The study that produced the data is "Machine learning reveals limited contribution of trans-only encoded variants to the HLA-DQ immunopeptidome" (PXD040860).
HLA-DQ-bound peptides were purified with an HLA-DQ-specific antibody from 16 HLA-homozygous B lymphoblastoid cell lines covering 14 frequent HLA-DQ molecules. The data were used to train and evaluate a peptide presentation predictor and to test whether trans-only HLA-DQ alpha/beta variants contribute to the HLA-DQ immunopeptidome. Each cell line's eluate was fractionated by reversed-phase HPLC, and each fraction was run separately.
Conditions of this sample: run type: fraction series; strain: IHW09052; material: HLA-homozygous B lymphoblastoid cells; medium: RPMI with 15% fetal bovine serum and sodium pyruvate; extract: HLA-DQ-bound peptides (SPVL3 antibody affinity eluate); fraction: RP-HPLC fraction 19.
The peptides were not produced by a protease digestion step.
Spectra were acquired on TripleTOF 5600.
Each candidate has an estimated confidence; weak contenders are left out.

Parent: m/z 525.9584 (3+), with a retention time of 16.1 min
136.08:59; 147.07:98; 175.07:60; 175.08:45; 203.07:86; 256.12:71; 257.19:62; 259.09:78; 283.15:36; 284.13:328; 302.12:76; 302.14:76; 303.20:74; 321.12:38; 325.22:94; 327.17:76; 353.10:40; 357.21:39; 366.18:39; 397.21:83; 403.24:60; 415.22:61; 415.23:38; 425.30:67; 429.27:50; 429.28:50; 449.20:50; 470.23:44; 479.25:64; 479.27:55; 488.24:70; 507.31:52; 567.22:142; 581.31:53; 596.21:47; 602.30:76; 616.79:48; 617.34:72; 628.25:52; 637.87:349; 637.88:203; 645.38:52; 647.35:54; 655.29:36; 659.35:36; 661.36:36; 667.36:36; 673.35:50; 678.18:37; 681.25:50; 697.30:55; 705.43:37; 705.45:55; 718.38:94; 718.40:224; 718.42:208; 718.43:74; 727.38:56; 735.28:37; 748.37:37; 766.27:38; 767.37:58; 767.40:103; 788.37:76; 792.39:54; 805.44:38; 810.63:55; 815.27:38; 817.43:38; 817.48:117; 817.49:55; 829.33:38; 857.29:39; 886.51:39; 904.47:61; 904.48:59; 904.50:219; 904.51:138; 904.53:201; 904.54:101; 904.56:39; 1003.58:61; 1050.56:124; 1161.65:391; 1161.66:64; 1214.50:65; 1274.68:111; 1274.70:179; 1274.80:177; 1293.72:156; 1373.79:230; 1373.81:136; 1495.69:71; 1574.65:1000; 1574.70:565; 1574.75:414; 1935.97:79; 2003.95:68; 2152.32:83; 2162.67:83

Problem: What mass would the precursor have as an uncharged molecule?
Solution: 1574.853 Da, found by subtracting 1.00728 from the m/z and multiplying the difference by 3.

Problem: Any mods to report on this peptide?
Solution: None.

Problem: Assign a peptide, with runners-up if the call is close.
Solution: DSVLGTVSVADTKGVK - 0.99

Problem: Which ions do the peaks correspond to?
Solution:
1161.65: y12
637.87: y13++
284.13: b3-H2O
718.40: y7
904.51: y9
1373.81: y14
817.48: y8
397.21: b4-H2O
302.14: b3
303.20: y3
1003.58: y10
415.22: b4
175.07: a2
886.51: y9-H2O
357.21: int(SVLG)

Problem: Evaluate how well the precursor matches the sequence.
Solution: The calculated m/z equals 525.9578; accordingly, the error equals +1.2 ppm.

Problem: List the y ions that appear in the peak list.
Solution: y3, y7, y8, y9, y10, y12, y13 and y14.

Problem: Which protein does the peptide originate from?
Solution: Low-density lipoprotein receptor (LDLR, P01130), residues 492 to 507.

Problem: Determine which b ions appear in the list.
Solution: b3 and b4.